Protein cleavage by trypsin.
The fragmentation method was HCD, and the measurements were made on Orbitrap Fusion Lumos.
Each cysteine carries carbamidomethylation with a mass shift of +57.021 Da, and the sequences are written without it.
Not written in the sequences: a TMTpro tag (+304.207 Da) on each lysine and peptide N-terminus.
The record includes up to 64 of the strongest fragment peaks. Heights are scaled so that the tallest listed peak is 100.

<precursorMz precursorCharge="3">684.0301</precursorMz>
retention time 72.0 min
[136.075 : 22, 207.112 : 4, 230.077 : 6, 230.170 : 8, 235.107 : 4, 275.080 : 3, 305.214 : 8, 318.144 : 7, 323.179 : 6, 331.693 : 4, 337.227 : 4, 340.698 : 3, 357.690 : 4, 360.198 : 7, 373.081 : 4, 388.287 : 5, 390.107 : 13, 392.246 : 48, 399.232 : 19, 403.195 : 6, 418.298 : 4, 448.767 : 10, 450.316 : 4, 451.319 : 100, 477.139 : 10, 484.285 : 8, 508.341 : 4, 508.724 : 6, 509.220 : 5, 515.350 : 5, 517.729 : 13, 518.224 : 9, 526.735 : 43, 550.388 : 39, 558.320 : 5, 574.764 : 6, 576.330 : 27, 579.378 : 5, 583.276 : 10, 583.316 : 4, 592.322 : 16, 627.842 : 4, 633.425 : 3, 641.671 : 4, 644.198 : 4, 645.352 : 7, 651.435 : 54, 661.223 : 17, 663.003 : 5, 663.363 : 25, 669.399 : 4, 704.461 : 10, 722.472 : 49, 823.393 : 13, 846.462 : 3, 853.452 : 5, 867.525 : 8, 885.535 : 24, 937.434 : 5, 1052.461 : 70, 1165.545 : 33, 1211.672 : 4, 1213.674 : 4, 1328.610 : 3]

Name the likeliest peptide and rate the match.
#1 SPSSCNDLYATVK (prob. 0.99)

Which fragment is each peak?
136.075 is imm. Y | 207.112 is int(YA-CO) | 230.077 is int(ND) | 235.107 is int(YA) | 275.080 is int(CN) | 305.214 is cleaved tag | 390.107 is int(CND) | 392.246 is b1 | 451.319 is y1 | 477.139 is int(SCND) | 550.388 is y2 | 558.320 is b3-H2O | 576.330 is b3 | 633.425 is y3-H2O | 645.352 is b4-H2O | 651.435 is y3 | 661.223 is int(PSSCND) | 663.363 is b4 | 704.461 is y4-H2O | 722.472 is y4 | 823.393 is b5 | 867.525 is y5-H2O | 885.535 is y5 | 937.434 is b6 | 1052.461 is b7 | 1165.545 is b8 | 1328.610 is b9